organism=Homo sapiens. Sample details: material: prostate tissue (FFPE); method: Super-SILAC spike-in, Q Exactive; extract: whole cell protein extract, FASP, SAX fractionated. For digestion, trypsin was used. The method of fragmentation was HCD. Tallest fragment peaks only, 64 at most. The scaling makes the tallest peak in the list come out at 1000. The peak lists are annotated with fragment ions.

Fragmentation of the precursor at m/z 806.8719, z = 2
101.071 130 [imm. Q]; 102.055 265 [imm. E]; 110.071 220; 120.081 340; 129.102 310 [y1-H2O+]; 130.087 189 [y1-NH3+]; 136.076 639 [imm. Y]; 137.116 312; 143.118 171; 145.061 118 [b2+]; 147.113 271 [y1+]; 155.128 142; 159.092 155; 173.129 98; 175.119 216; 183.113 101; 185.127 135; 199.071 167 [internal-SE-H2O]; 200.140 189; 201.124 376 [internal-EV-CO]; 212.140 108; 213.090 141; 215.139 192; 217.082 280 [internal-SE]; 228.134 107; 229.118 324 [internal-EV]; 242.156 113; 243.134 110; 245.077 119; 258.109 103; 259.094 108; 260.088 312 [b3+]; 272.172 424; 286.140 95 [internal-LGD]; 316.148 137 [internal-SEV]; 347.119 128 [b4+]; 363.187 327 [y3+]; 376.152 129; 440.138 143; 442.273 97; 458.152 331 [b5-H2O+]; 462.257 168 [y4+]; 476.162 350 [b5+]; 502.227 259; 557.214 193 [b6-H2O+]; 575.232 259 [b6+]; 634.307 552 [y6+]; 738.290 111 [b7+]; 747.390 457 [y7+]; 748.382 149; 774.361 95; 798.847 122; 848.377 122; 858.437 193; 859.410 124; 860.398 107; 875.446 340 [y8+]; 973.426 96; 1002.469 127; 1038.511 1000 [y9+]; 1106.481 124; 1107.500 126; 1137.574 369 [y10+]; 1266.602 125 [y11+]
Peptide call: SGDSEVYQLGDVSQ(deam)K
Probability correct: 0.99
Modifications: deamidation on Q14 | Chemical formula: C67H105N17O29 | Calculated monoisotopic mass: 1611.7264 Da | Mass error: +1.8 ppm | Backbone bonds with an ion: 11 of 14 | Protein match: Single-stranded DNA-binding protein, mitochondrial (SSBP1, Q04837) | Residues: 67-81 | Organism: Homo sapiens | Neutral mass: 1611.729 Da